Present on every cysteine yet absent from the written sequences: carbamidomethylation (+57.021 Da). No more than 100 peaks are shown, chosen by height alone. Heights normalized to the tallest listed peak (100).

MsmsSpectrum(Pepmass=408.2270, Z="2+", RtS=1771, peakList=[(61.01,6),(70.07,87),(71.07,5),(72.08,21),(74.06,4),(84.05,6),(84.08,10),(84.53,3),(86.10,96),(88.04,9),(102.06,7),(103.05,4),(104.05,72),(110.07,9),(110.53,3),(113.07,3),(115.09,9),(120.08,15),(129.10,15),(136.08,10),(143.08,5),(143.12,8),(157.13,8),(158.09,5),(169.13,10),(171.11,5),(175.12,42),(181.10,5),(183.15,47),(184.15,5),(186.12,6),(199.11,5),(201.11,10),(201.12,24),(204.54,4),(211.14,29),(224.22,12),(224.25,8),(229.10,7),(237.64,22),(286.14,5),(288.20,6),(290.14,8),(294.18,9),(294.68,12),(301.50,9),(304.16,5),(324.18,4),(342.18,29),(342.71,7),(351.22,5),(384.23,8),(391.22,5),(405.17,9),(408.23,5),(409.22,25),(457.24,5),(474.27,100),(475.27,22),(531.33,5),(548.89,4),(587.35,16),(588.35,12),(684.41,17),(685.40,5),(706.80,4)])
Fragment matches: 474.27 y4, 86.10 immonium L/I, 70.07 immonium P, 104.05 immonium M, 183.15 internal PL-CO, 175.12 y1, 211.14 internal PL, 342.18 b3, 475.27 y4 isotope, 237.64 y4++, 684.41 y6, 587.35 y5, 588.35 y5 isotope, 201.11 a2, 294.18 y5++, 229.10 b2, 342.71 y6++, 171.11 internal PT-CO, 158.09 y1-NH3, 71.07 immonium P isotope, 457.24 y4-NH3, 184.15 internal PL-CO isotope, 181.10 internal PT-H2O, 408.23 prec++, 199.11 internal PT, 324.18 b3-H2O, 74.06 immonium T
Interpretation: MPLPTTR
Confidence: more likely than not, 75%
Lower-ranked matches: anything else, less likely, 25%
Observed mass: 814.439 Da

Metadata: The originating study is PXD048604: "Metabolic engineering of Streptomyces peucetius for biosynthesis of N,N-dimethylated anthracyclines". Species: Streptomyces peucetius subsp. caesius. The peptides come from proteins digested with trypsin. Instrument used: Q Exactive HF. Fragmentation used: HCD.